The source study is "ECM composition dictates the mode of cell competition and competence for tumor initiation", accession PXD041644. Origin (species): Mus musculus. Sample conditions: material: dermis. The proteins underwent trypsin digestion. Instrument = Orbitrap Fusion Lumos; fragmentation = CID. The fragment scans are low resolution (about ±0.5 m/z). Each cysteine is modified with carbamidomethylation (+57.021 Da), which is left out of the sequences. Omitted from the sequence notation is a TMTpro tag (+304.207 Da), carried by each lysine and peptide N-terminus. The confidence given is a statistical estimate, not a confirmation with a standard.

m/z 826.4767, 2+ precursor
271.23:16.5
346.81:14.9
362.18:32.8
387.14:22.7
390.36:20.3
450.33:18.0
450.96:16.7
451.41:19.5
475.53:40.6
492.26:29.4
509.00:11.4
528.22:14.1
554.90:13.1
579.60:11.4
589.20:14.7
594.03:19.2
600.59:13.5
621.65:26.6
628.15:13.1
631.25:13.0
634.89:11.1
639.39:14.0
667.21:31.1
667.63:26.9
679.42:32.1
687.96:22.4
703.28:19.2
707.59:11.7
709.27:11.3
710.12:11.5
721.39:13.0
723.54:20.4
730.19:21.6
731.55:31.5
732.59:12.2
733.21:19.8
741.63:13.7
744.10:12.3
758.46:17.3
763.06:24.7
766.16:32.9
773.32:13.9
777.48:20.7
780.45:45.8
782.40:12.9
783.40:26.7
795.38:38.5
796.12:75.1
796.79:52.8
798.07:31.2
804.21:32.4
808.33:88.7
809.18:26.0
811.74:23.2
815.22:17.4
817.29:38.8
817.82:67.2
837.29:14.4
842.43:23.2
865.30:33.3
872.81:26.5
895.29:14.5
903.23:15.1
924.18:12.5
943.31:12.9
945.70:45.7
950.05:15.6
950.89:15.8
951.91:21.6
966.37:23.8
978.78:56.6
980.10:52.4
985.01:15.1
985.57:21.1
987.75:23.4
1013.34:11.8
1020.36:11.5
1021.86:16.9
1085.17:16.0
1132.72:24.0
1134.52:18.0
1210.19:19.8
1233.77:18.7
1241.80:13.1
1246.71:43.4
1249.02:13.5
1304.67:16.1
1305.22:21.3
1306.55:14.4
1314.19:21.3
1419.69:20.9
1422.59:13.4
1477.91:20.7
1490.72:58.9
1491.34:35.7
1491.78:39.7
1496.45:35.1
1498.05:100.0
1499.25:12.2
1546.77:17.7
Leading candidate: TNFLGLLATNQR [confident]
Bonds covered: 8 of 11
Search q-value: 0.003
Taxon: Mus musculus
What each peak is: 817.82 [precursor-18^2] | 780.45 [b4] | 1246.71 [y11] | 667.21 [b3] | 492.26 [a2] | 1132.72 [y10] | 985.57 [y9] | 1477.91 [b11] | 1134.52 [b8] | 589.20 [y5] | 837.29 [b5] | 639.39 [a3]